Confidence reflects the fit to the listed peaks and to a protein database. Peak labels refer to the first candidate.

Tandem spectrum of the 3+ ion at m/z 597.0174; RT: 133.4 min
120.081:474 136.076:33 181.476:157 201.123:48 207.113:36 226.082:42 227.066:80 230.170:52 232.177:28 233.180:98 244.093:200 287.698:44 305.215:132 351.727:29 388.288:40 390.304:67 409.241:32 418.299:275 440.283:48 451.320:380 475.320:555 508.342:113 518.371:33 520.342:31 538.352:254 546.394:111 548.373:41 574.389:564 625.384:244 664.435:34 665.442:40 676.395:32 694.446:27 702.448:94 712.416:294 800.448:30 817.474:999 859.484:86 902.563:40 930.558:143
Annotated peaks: 120.081 [imm(F)], 244.093 [int. QD], 305.215 [cleaved tag], 390.304 [a1], 418.299 [b1], 451.320 [y1], 475.320 [b2], 520.342 [y2-H2O], 538.352 [y2], 546.394 [a3], 574.389 [b3], 625.384 [y3], 702.448 [b4], 712.416 [y4], 800.448 [b5-NH3], 817.474 [b5], 859.484 [y5], 902.563 [a6], 930.558 [b6]
Putative IDs: {"(tmtpro)-LGVQDLFSSSK(tmtpro)": 0.99}
Explained intensity: 82%
Cleavages seen: 10 of 10
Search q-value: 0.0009

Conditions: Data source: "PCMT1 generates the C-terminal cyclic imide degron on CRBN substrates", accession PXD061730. The study's record names Homo sapiens and Mus musculus. Experimental condition: run type: fraction series; material: hippocampus; tmt channels: wild type and Crbn knockout mice (4 each); fraction: 4. Cleaved with trypsin. Fragmentation was carried out by HCD, with Orbitrap Eclipse as the instrument.